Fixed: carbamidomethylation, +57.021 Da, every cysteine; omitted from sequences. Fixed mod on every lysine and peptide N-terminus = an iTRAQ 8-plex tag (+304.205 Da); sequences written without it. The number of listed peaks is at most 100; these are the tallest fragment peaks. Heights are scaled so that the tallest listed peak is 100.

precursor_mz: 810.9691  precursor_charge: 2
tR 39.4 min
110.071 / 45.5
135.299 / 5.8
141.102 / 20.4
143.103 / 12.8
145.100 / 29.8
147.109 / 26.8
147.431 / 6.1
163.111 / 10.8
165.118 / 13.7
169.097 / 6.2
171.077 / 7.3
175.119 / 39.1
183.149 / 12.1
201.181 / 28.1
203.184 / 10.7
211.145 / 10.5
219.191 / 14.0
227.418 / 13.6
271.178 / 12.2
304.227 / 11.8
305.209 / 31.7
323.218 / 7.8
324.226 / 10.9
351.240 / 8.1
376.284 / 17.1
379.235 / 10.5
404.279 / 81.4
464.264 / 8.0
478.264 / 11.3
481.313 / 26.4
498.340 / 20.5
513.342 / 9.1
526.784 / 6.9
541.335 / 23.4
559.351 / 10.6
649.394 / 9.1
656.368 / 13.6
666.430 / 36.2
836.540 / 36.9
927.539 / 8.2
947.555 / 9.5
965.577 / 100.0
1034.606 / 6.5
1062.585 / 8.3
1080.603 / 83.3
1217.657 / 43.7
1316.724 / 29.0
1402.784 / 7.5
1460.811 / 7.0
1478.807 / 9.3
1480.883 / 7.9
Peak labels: immonium H at 110.071 | int(PA-CO) at 141.102 | int(PA) at 169.097 | y1 at 175.119 | int(LP-CO) at 183.149 | int(LP) at 211.145 | y2-NH3 at 271.178 | int(PII) at 324.226 | a1 at 376.284 | int(LPAP) at 379.235 | b1 at 404.279 | b6^2+ at 478.264 | y4-NH3 at 481.313 | y4 at 498.340 | a2 at 513.342 | b7^2+ at 526.784 | b2 at 541.335 | y6-NH3 at 649.394 | b3 at 656.368 | y6 at 666.430 | y8 at 836.540 | y9-H2O at 947.555 | y9 at 965.577 | y10-H2O at 1062.585 | y10 at 1080.603 | y11 at 1217.657 | b10-NH3 at 1316.724
Best hit: VHN(+0.98)EGLPAPIIR, 0.99
Mods: deamidation on N3; Chemical formula: C66[13C]7H121N20[15N]O20; Calculated mass: 1619.9302 Da; Bond coverage: 8 of 11; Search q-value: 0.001; Observed mass: 1619.924 Da; Residues the ladder does not order: G5-L6, P9-I11

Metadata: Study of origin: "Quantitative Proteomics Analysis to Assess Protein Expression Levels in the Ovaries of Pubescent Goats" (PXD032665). Sample from Capra hircus. Sample details: strain: Anhui white goat; material: ovary; itraq mix: prepubertal and pubertal ovaries. Protein digestion was performed with trypsin. Instrument for these spectra: Q Exactive HF.